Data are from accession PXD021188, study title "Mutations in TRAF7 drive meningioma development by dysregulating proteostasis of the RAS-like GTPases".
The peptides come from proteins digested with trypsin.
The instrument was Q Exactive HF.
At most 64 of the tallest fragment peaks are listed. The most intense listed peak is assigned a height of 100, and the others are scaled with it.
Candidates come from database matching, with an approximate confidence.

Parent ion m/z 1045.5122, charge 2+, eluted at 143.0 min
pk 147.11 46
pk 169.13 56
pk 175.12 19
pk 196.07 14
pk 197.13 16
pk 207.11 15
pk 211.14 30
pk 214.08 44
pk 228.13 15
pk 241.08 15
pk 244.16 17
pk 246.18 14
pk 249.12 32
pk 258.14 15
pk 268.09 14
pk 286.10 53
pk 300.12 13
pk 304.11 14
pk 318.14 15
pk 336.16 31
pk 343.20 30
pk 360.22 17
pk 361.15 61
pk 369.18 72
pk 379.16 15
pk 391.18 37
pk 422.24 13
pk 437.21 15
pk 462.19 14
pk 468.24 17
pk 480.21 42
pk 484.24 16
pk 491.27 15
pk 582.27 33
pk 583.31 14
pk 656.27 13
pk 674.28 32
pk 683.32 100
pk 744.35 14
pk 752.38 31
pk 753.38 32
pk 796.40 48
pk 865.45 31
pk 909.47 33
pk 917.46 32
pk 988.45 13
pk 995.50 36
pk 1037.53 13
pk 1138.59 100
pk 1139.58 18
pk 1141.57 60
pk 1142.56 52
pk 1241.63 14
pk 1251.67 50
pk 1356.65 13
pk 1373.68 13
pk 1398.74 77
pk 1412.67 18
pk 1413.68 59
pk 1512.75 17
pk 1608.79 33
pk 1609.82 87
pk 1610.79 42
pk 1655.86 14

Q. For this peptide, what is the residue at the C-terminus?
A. Lysine, K.

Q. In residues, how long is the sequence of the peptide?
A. It contains 18 residues.

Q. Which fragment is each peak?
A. 147.11 (y1); 258.14 (y2-NH3); 286.10 (b3-H2O); 304.11 (b3); 343.20 (internal-ITQ); 422.24 (y3); 582.27 (y4); 674.28 (b7-H2O); 683.32 (y5); 796.40 (y6); 909.47 (y7); 1037.53 (y8); 1138.59 (y9); 1251.67 (y10); 1398.74 (y11); 1655.86 (y14)

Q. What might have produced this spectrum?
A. DSTMGSIFITQLITC(cam)FQK [0.90]

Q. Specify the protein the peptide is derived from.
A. Caspase-4 (CASP4, P49662), residues 315 to 332.

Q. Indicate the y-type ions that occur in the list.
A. y1, y3, y4, y5, y6, y7, y8, y9, y10, y11 and y14.